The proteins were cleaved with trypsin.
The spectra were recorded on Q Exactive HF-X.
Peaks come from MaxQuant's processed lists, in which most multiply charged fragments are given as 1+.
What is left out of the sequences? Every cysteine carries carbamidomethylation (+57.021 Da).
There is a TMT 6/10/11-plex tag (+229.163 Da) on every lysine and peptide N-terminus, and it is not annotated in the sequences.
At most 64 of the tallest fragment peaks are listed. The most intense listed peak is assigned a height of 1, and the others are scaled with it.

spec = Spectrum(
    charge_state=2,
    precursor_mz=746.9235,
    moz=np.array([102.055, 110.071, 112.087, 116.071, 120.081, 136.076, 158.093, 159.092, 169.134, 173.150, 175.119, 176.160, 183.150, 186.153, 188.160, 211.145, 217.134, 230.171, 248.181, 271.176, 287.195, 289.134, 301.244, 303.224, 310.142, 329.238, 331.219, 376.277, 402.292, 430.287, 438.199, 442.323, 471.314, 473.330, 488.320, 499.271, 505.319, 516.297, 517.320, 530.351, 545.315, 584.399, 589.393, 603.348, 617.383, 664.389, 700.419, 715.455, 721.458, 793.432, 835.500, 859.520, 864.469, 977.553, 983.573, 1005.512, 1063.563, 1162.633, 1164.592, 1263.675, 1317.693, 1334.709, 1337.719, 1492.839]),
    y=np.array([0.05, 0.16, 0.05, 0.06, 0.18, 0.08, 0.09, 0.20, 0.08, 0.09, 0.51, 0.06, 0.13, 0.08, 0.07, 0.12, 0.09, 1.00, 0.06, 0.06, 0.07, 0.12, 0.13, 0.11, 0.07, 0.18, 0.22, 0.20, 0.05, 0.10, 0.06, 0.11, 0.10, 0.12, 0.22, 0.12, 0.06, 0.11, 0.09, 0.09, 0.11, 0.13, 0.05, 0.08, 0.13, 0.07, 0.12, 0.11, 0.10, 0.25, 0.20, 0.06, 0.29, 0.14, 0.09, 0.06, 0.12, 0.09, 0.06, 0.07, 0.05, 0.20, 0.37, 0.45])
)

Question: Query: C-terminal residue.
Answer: R, arginine.

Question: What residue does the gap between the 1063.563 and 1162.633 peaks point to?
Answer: The step is 99.070; valine (V) has residue mass 99.068 and matches it.

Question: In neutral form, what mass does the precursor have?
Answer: Applying (m/z − 1.00728) × 2 yields 1491.832 Da.

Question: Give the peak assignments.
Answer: y1 (175.119), y4 (516.297), y6 (700.419), y9 (1063.563), y10 (1162.633), b1 (331.219), b2 (430.287), b3 (517.320), b4 (664.389), b5 (793.432), b6 (864.469), b7 (977.553), y1-NH3 (158.093), y2-NH3 (289.134), y4-NH3 (499.271), a1 (303.224), a2 (402.292), prec (1492.839), immonium E (102.055), immonium R-NH3 (112.087), immonium F (120.081), whole tag (230.171)

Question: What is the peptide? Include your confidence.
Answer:
  TVSFEALPIMR (prob. 99%)

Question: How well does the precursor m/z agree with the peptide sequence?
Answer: Theoretical m/z 746.9234; mass error +0.1 ppm.

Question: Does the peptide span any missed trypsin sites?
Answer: No missed cleavages.

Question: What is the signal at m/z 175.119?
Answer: m/z 175.119 is due to y1, that is, the last residue (R), charge 1+.